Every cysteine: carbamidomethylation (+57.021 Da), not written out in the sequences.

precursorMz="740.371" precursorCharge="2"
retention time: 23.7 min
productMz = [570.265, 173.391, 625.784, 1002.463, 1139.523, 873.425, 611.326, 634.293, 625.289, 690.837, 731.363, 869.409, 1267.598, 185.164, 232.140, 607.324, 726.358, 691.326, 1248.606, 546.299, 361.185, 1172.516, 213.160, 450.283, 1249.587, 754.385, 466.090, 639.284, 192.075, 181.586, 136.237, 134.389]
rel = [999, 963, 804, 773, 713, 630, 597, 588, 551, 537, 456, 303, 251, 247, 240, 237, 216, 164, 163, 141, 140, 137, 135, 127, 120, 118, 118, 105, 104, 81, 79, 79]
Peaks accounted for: 185.16: a2, 213.16: b2, 232.14: y2, 361.19: y3, 570.27: y9++, 607.32: b5, 611.33: y5, 625.29: y10-H2O++, 625.78: y10-NH3++, 634.29: y10++, 690.84: y11++, 726.36: y6, 731.36: p-H2O++, 754.39: b6, 869.41: b7, 873.43: y7, 1002.46: y8, 1139.52: y9, 1248.61: b10, 1249.59: y10-H2O, 1267.60: y10
Hits: {"VLQHEFDHLEGR": 0.99}
PTMs: none; Formula: C65H98N20O20; Calculated monoisotopic mass: 1478.7266 Da; Bond coverage: 9 of 11; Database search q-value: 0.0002; Taxon: Ferrimicrobium acidiphilum; Neutral mass: 1478.727 Da; Residues whose order the peaks leave open: H8-L9, G11-R12

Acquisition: Material from Ferrimicrobium acidiphilum DSM 19497 was analysed. Proteins were digested with trypsin. Spectra from Orbitrap Fusion, fragmentation method HCD.